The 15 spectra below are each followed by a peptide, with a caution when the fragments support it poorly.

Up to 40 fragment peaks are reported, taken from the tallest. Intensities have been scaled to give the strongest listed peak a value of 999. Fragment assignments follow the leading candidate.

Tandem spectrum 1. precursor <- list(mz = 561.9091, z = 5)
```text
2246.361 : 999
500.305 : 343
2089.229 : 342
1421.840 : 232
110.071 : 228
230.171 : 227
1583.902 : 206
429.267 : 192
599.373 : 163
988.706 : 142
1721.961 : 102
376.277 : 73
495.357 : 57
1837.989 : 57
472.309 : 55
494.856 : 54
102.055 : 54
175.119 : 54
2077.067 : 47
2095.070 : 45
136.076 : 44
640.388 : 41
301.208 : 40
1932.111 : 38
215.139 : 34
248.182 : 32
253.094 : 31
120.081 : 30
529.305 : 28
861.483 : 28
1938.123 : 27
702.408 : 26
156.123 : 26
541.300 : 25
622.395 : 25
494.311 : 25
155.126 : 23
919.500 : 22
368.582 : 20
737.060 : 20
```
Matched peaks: y(1) (175.119), y(4) (988.706), y(4)(2+) (494.856), y(5)(3+) (368.582), y(9) (1583.902), b(1) (301.208), b(2) (429.267), b(3) (500.305), b(4) (599.373), y(8)-NH3(2+) (702.408), a(3) (472.309), imm E (102.055), imm H (110.071), imm Y (136.076), tag ion (230.171), y(4)(2+) 13C (495.357)
Top candidate: (tmt)-AQAVLEEDHYGMEDVK(tmt)K(tmt)R (confidence 90%)

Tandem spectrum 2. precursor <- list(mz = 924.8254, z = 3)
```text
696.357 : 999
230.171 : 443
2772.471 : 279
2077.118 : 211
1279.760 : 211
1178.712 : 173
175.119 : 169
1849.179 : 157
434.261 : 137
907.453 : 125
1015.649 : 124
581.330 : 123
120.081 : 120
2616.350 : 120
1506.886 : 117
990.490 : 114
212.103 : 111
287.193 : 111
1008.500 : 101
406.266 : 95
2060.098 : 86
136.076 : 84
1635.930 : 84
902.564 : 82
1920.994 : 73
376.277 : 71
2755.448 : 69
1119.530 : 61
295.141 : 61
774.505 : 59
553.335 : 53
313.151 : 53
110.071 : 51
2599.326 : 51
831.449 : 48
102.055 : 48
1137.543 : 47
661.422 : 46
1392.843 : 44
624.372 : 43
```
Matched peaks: y(1) (175.119), y(3) (661.422), y(4) (774.505), y(5) (902.564), y(6) (1015.649), y(7) (1178.712), y(8) (1279.760), y(9) (1392.843), y(10) (1506.886), y(11) (1635.930), y(15) (2077.118), b(1) (287.193), b(2) (434.261), b(3) (581.330), b(4) (696.357), b(6) (907.453), b(7) (1008.500), b(8) (1137.543), y(15)-NH3 (2060.098), b(7)-H2O (990.490), b(8)-H2O (1119.530), a(2) (406.266), a(3) (553.335), p (2772.471), internal-PN (212.103), internal-PNT-H2O (295.141), internal-PNT (313.151), imm E (102.055), imm F (120.081), imm Y (136.076), tag ion (230.171)
Top candidate: (tmt)-GFFDPNTEENLTYLQLK(tmt)ER (confidence 99%)

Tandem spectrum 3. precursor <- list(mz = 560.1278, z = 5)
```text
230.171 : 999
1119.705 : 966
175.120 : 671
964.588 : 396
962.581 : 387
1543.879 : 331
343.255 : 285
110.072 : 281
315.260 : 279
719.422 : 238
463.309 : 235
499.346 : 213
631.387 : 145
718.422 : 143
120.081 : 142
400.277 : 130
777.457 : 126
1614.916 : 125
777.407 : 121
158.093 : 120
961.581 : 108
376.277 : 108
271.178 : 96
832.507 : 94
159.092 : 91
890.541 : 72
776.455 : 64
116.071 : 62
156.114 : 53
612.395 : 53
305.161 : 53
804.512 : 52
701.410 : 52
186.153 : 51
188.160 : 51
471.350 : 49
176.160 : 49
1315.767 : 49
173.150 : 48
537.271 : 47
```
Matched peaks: y(1) (376.277), y(2) (463.309), b(1) (343.255), b(2) (400.277), b(8) (1315.767), b(10) (1543.879), b(11) (1614.916), a(1) (315.260), imm H (110.072), tag ion (230.171)
Top candidate: (tmt)-LGQAEK(tmt)TELDAHLENLLSK(tmt) (confidence 90%)

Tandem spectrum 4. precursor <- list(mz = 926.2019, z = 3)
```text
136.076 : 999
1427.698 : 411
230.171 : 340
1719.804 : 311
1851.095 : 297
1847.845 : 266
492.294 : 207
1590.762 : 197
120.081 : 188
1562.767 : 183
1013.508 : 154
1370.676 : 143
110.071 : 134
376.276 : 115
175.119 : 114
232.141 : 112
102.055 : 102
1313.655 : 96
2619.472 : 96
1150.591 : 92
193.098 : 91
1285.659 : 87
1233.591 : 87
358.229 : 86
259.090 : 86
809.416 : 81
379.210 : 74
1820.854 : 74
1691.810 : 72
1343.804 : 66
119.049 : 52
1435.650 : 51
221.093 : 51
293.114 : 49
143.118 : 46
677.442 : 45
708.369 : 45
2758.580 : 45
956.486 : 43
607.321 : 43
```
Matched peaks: y(1) (376.276), y(4) (677.442), b(1) (358.229), imm E (102.055), tag ion (230.171)
Top candidate: (tmt)-QLEESVSEK(tmt)EQQLLSTLK(tmt) (confidence 60%)

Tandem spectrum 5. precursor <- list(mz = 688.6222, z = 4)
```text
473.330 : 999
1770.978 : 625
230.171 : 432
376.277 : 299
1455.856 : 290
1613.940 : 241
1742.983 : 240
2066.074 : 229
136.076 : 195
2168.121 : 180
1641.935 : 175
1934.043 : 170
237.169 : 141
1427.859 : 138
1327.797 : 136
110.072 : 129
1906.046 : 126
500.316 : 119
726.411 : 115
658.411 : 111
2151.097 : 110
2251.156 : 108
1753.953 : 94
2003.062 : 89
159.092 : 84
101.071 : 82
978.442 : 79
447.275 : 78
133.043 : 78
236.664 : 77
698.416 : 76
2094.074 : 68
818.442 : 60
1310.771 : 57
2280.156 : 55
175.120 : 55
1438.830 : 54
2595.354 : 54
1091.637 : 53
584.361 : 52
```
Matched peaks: y(1) (376.277), y(2) (473.330), y(2)(2+) (237.169), y(4) (658.411), y(5) (818.442), b(2) (500.316), b(4) (726.411), b(7) (1327.797), b(8) (1455.856), b(9) (1641.935), b(10) (1770.978), b(11) (1934.043), b(12) (2094.074), b(13) (2151.097), y(3)-NH3 (584.361), b(7)-NH3 (1310.771), b(8)-NH3 (1438.830), b(10)-NH3 (1753.953), a(4) (698.416), a(8) (1427.859), a(9) (1613.940), a(10) (1742.983), a(11) (1906.046), a(12) (2066.074), imm Q (101.071), imm C(cam) (133.043), imm Y (136.076), imm W (159.092), tag ion (230.171)
Top candidate: (tmt)-RNPEMLK(tmt)QWEYC(cam)GQPK(tmt) (confidence 99%)

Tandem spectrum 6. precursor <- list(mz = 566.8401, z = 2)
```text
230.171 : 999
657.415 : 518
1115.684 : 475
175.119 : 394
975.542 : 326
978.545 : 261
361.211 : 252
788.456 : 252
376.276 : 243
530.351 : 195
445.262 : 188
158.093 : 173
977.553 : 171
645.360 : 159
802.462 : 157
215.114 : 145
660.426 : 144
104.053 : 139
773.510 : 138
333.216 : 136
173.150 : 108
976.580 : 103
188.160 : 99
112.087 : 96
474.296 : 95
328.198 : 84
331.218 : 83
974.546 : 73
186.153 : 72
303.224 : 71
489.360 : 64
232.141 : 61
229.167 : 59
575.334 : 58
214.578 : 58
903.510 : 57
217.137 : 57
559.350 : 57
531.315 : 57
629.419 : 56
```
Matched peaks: y(1) (175.119), y(2) (232.141), y(5) (575.334), y(8) (802.462), b(1) (331.218), b(3) (445.262), b(5) (657.415), b(6) (788.456), y(1)-NH3 (158.093), y(2)-NH3 (215.114), y(3)-NH3 (328.198), a(1) (303.224), a(5) (629.419), imm M (104.053), imm R-NH3 (112.087), tag ion (230.171)
Top candidate: (tmt)-TGGIVMLGR (confidence 99%)

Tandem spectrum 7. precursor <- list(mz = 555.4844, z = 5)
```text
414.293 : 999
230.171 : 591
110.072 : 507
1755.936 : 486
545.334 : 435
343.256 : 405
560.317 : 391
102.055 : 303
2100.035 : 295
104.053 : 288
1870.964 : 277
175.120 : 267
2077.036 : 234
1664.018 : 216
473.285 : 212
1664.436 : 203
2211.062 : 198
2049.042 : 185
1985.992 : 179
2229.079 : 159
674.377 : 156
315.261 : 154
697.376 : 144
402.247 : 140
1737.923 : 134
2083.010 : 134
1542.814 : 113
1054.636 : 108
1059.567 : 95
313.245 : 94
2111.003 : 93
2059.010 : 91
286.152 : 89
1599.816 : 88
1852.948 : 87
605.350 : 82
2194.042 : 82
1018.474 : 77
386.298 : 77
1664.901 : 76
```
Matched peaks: y(1) (175.120), y(3) (402.247), y(4) (473.285), y(5) (560.317), y(6) (697.376), y(7) (1054.636), y(11) (1542.814), y(13) (1755.936), y(14) (1870.964), y(15) (1985.992), y(16) (2100.035), y(17) (2229.079), b(1) (343.256), b(2) (414.293), b(3) (545.334), b(4) (674.377), b(7) (1018.474), b(14) (2077.036), y(2)-NH3 (286.152), y(13)-H2O (1737.923), y(14)-H2O (1852.948), y(16)-NH3 (2083.010), y(17)-H2O (2211.062), b(14)-H2O (2059.010), a(1) (315.261), a(2) (386.298), a(14) (2049.042), imm E (102.055), imm M (104.053), imm H (110.072), tag ion (230.171)
Top candidate: (tmt)-IAMENDDGRTEEEK(tmt)HSAVQR (confidence 99%)

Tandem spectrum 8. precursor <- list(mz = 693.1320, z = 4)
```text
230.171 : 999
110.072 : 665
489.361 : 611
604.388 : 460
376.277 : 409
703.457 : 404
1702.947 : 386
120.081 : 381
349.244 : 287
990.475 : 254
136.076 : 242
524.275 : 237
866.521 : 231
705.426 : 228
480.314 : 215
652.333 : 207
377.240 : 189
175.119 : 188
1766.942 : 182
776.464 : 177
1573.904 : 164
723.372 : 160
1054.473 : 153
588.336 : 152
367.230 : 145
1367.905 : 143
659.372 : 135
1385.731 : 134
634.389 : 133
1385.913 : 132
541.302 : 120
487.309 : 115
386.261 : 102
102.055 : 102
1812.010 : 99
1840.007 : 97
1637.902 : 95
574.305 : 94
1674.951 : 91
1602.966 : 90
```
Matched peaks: y(1) (376.277), y(2) (489.361), y(3) (604.388), y(4) (703.457), y(5) (866.521), y(9) (1602.966), b(1) (377.240), b(2) (524.275), b(3) (652.333), b(4) (723.372), b(7) (1054.473), b(10) (1637.902), b(11) (1766.942), b(3)-CH4SO (588.336), b(4)-CH4SO (659.372), b(7)-CH4SO (990.475), b(10)-CH4SO (1573.904), b(11)-CH4SO (1702.947), b(12)-CH4SO (1840.007), a(1) (349.244), internal-K(tmt)E (487.309), imm E (102.055), imm H (110.072), imm F (120.081), imm Y (136.076), tag ion (230.171)
Top candidate: (tmt)-FM(ox)QASEDLLK(tmt)EHYVDLK(tmt) (confidence 99%)

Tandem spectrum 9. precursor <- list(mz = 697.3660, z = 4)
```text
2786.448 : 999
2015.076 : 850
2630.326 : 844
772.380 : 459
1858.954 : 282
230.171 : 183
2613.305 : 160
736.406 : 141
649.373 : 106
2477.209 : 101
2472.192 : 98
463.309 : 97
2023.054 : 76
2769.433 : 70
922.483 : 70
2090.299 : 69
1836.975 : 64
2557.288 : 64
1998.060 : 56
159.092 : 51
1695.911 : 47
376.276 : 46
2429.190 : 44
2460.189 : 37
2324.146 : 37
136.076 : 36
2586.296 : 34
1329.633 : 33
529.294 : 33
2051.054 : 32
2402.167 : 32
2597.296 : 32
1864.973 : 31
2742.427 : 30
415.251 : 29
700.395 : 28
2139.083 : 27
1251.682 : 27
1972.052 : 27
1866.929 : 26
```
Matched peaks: y(1) (376.276), y(2) (463.309), y(4) (649.373), y(5) (736.406), y(6) (922.483), y(12) (1695.911), y(14) (2015.076), b(2) (415.251), b(3) (529.294), b(5) (772.380), b(13) (1864.973), b(14) (2051.054), b(17) (2324.146), y(14)-NH3 (1998.060), a(13) (1836.975), a(14) (2023.054), p (2786.448), imm Y (136.076), imm W (159.092), tag ion (230.171)
Top candidate: (tmt)-GQNQDYRGGK(tmt)NSTWSGESK(tmt) (confidence 99%)

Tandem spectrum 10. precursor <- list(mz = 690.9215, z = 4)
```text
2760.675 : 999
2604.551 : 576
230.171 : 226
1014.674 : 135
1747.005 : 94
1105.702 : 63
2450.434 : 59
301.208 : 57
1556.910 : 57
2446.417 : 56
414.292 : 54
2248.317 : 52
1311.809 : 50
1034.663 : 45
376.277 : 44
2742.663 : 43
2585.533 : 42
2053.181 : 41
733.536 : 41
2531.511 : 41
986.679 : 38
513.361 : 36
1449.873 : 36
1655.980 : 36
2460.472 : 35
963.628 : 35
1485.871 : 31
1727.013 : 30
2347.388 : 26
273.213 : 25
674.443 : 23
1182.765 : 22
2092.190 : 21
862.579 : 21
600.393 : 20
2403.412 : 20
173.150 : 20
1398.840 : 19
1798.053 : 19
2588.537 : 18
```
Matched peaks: y(1) (376.277), y(2) (733.536), y(3) (862.579), y(4) (963.628), y(5) (1034.663), y(6) (1105.702), y(10) (1449.873), y(13) (1747.005), y(16) (2248.317), y(17) (2347.388), y(18) (2460.472), b(1) (301.208), b(2) (414.292), b(3) (513.361), b(4) (600.393), b(6) (1014.674), b(8) (1182.765), b(9) (1311.809), b(10) (1398.840), b(11) (1485.871), b(12) (1556.910), b(13) (1655.980), b(14) (1727.013), b(15) (1798.053), a(1) (273.213), a(6) (986.679), p (2760.675), tag ion (230.171)
Top candidate: (tmt)-ALVSGK(tmt)PAESSAVAATEK(tmt)K(tmt) (confidence 99%)

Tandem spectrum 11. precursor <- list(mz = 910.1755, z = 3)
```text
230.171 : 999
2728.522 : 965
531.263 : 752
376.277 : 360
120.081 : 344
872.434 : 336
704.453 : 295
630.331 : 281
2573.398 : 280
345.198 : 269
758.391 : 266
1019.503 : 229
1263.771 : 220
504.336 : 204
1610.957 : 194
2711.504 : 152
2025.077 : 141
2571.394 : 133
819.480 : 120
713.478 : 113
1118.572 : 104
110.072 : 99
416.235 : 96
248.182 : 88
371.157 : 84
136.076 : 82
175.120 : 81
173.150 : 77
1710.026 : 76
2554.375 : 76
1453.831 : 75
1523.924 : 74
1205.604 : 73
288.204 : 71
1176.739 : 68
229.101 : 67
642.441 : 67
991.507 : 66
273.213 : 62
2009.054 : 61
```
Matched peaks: y(1) (376.277), y(2) (504.336), y(4) (704.453), y(5) (819.480), y(6) (1176.739), y(7) (1263.771), y(9) (1523.924), y(10) (1610.957), y(11) (1710.026), b(1) (345.198), b(2) (416.235), b(3) (531.263), b(4) (630.331), b(5) (758.391), b(6) (872.434), b(7) (1019.503), b(8) (1118.572), b(9) (1205.604), b(14) (2025.077), a(7) (991.507), p (2728.522), imm F (120.081), tag ion (230.171)
Top candidate: (tmt)-DADVQNFVSFISK(tmt)DSIQK(tmt) (confidence 99%)

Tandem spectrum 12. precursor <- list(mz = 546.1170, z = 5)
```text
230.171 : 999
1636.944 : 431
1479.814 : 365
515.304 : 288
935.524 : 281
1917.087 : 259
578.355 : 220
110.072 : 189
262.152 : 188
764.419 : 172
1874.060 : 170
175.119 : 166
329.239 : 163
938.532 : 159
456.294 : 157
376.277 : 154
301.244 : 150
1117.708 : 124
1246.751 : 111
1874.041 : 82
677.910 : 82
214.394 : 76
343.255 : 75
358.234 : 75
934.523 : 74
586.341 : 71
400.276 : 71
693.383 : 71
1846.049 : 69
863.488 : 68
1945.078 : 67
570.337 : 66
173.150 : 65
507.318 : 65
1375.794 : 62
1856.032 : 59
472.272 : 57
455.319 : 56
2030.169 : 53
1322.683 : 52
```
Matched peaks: y(1) (175.119), y(4) (456.294), y(5) (570.337), b(2) (472.272), b(13) (1874.041), b(14) (1945.078), y(12)-H2O (1246.751), b(13)-H2O (1856.032), a(13) (1846.049), a(14) (1917.087), imm H (110.072), tag ion (230.171)
Top candidate: (tmt)-QNPGVK(tmt)NEHRPASALVNPLAR (confidence 90%)

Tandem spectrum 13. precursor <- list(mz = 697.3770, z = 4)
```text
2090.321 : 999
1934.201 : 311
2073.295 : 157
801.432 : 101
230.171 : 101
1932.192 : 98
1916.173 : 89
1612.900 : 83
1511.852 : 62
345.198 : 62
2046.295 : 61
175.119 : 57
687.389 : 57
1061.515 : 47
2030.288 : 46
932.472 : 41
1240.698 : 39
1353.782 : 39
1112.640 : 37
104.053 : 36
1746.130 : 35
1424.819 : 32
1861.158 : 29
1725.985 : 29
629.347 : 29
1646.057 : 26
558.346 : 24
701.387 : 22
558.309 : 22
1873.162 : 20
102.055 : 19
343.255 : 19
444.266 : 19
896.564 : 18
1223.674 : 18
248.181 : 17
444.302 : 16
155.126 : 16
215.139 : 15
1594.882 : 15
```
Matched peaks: y(1) (175.119), y(5) (896.564), y(7) (1112.640), y(8) (1240.698), y(9) (1353.782), y(10) (1424.819), y(11) (1511.852), y(12) (1612.900), y(13) (1725.985), b(1) (343.255), b(2) (444.302), b(3) (558.346), b(4) (687.389), b(5) (801.432), b(6) (932.472), b(7) (1061.515), y(8)-NH3 (1223.674), y(12)-H2O (1594.882), imm E (102.055), imm M (104.053), tag ion (230.171)
Top candidate: (tmt)-LTNENMEITSALQSEQHVK(tmt)R (confidence 99%)

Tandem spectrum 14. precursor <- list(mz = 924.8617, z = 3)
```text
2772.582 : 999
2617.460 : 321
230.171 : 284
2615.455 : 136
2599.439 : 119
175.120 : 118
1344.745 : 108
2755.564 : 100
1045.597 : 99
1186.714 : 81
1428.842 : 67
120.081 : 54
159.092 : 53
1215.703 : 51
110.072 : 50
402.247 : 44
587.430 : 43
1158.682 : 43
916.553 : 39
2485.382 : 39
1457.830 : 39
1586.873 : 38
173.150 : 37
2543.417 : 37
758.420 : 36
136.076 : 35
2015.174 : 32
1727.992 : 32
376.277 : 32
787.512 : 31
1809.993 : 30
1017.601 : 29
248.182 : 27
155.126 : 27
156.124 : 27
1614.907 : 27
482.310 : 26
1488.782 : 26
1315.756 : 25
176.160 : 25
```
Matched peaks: y(1) (175.120), y(3) (402.247), y(6) (758.420), y(8) (1186.714), y(9) (1315.756), y(10) (1428.842), y(12) (1614.907), y(13) (1727.992), b(1) (587.430), b(3) (787.512), b(4) (916.553), b(5) (1045.597), b(6) (1158.682), b(7) (1215.703), b(8) (1344.745), b(9) (1457.830), b(10) (1586.873), b(12) (2015.174), b(16) (2485.382), a(5) (1017.601), p (2772.582), tag ion (230.171)
Top candidate: (tmt)-K(tmt)AEEELGELEAK(tmt)LNENLR (confidence 99%)

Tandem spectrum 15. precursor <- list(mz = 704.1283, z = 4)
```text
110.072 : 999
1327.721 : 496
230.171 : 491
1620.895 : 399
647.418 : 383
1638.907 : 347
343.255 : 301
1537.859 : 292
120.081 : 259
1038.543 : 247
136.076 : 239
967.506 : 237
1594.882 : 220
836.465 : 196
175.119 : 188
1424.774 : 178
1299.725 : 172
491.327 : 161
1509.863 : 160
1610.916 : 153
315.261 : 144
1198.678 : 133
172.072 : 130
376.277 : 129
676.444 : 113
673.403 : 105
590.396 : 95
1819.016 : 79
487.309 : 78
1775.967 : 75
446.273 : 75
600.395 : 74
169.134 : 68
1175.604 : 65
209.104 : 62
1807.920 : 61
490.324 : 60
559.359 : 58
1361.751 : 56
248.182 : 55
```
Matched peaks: y(1) (175.119), y(4) (446.273), y(5) (559.359), y(6) (673.403), y(7) (836.465), y(8) (967.506), y(9) (1038.543), y(10) (1175.604), b(3) (487.309), b(4) (600.395), b(9) (1198.678), b(10) (1327.721), b(11) (1424.774), b(12) (1537.859), b(13) (1638.907), b(14) (1775.967), b(13)-H2O (1620.895), a(10) (1299.725), a(12) (1509.863), a(13) (1610.916), internal-HA (209.104), imm H (110.072), imm Y (136.076), tag ion (230.171)
Top candidate: (tmt)-SLGLVDRNNEPLTHAMYNLASLR (confidence 98%)

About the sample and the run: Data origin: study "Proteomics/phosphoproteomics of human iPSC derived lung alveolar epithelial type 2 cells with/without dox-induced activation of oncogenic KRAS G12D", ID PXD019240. Source species: Homo sapiens. Human iPSC-derived alveolar epithelial type 2 cells (iAEC2s) engineered with a doxycycline-inducible oncogenic KRAS G12D cassette were used to model the earliest events of lung adenocarcinoma initiation. Dox-exposed and vehicle-exposed cells were compared by TMT-labelled deep proteomics and phosphoproteomics; all eight samples were pooled in one TMT set, so every run holds both conditions. Proteins were digested with trypsin. MS used: Q Exactive HF-X. Fragment peaks have been charge-reduced to 1+ wherever their charge could be determined.